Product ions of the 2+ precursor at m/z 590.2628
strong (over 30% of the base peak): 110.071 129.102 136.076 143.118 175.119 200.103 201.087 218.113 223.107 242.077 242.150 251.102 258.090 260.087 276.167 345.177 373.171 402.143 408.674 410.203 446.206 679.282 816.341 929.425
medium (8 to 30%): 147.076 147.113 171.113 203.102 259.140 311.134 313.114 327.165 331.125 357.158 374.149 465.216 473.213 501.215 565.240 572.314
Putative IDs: {"SYLHNC[+57.0215]ETR": "99%"}
Molecular formula: C48H74N16O17S
Error: -2.4 ppm
Intensity explained: 42%
Bonds covered: 6 of 8
Measured neutral mass: 1178.511 Da
Order not shown by the fragments: S1-Y2, C6-E7
Fragment matches:
y1 175.119
y2 276.167
y4 565.240
y5 679.282
y6 816.341
y6 2+ 408.674
y7 929.425
y7 2+ 465.216
b2 251.102
y2-NH3 259.140
a2 223.107
immonium H 110.071
immonium Y 136.076

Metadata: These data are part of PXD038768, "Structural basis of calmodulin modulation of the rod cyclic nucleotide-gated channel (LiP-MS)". This one is from Bos taurus. Sample details: material: rod outer segment membranes. Digestion was done with trypsin. Fragmentation: HCD; instrument: Orbitrap Exploris 480.